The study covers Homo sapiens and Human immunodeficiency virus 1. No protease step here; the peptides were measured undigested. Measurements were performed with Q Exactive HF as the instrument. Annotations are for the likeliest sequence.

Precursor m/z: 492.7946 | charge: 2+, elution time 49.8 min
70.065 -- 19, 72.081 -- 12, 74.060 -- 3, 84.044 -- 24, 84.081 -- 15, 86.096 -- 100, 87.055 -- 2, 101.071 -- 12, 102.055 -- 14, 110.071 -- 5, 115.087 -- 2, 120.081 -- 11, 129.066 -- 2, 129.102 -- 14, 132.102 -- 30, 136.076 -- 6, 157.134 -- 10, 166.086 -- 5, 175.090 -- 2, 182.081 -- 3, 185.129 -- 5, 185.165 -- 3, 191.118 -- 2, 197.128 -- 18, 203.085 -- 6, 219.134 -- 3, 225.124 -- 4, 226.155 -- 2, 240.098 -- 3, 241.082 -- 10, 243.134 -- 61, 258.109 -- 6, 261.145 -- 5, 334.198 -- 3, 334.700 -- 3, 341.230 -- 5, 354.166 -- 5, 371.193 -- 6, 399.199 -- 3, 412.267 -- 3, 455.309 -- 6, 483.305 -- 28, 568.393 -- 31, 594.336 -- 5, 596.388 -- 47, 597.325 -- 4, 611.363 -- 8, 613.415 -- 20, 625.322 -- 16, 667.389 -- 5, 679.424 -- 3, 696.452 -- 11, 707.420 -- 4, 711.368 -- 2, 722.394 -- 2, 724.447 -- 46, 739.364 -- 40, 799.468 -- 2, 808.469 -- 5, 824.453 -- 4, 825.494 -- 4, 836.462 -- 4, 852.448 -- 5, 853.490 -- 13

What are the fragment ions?
132.102 y1, 261.145 y2, 185.129 b2, 341.230 b3, 412.267 b4, 483.305 b5, 596.388 b6, 724.447 b7, 853.490 b8, 243.134 y2-H2O, 371.193 y3-H2O, 707.420 b7-NH3, 836.462 b8-NH3, 157.134 a2, 455.309 a5, 568.393 a6, 696.452 a7, 825.494 a8, 240.098 internal QE-H2O, 258.109 internal QE, 84.044 Imm-E-H2O, 86.096 Imm-L/I, 101.071 Imm-Q, 102.055 Imm-E

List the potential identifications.
LARAALQEL
Confidence in the match: 99%
Runners-up: none found

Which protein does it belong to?
Small ribosomal subunit protein eS25 (RPS25, P62851, Homo sapiens), residues 83 to 91.

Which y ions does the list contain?
y1 and y2.